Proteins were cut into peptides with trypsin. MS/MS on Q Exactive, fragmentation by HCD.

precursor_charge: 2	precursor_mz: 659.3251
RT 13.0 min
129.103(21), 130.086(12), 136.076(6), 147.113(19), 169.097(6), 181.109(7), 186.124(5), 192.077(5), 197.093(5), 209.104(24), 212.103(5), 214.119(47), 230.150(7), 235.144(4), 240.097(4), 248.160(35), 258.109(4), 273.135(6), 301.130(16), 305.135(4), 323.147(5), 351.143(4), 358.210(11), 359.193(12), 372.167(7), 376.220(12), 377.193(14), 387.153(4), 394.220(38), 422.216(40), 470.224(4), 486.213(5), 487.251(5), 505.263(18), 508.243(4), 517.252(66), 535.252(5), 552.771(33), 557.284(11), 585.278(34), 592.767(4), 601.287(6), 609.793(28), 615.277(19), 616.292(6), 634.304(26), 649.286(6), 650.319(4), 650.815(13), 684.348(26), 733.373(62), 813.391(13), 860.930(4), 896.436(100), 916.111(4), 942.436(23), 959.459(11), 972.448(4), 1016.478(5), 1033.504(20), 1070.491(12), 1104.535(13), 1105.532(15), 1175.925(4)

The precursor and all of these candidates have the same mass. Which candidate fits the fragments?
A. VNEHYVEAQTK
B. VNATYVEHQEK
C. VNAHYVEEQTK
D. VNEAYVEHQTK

Choose C, VNAHYVEEQTK. Tally of matched b and y ions: 9 for A, 7 for B, 19 for C and 9 for D.

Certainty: 0.99
What each peak is:
147.113: y1+ +K
248.160: y2+ +T
376.220: y3+ +Q
505.263: y4+ +E
634.304: y5+ +E
733.373: y6+ +V
896.436: y7+ +Y
1033.504: y8+ +H
517.252: y8++
1104.535: y9+ +A
552.771: y9++
609.793: y10++ +N
214.119: b2+ +VN
422.216: b4+ +AH
585.278: b5+ +Y
684.348: b6+ +V
813.391: b7+ +E
942.436: b8+ +E
1070.491: b9+ +Q
129.103: y1-H2O+
130.086: y1-NH3+
230.150: y2-H2O+
358.210: y3-H2O+
359.193: y3-NH3+
487.251: y4-H2O+
616.292: y5-H2O+
1016.478: y8-NH3+
508.243: y8-H2O++
197.093: b2-NH3+
186.124: a2+
394.220: a4+
557.284: a5+
650.319: precursor-H2O++
650.815: precursor-NH3++
181.109: int AH-CO
209.104: int AH
240.097: int EQ-H2O
258.109: int EQ
273.135: int HY-CO
301.130: int HY
323.147: int NAH
372.167: int AHY
387.153: int EEQ
486.213: int NAHY
136.076: imm(Y)
1105.532: y9+ M+1